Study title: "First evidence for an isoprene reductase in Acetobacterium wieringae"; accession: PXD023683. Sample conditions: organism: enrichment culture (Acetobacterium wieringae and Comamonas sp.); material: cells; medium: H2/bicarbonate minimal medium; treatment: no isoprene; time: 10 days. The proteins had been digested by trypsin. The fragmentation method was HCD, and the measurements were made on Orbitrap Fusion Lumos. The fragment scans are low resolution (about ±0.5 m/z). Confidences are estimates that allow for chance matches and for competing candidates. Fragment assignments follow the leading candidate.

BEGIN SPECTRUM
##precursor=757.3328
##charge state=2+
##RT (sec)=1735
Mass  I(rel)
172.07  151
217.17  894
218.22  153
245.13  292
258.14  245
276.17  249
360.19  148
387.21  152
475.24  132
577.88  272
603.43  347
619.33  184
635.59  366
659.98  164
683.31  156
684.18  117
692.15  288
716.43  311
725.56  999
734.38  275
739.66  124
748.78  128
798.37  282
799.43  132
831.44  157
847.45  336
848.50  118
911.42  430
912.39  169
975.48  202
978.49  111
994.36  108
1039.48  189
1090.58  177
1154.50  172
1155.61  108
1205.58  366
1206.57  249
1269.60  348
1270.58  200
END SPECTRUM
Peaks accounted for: a2 (217.17), y7 (911.42), y10^2 (635.59), y10 (1269.60), b5 (603.43), b6 (716.43), b2 (245.13), y11^2 (692.15), y6 (798.37), y9^2 (577.88), y2 (276.17), y2-H2O (258.14), y10+i (1270.58), y8 (1039.48), y9 (1154.50), y7+i (912.39), b7 (831.44), y5 (683.31), y3-H2O (387.21), b3 (360.19), y6+i (799.43), b4 (475.24), b8 (978.49), y9+i (1155.61)
Peptide call: MLDDKLDM(+15.99)MEEK
Conf.: moderate, 80%
Lower-ranked matches: MLDDKLDMM(+15.99)EEK (very weak, 20%)
The fragments leave the site open.
Neutral mass: 1512.651 Da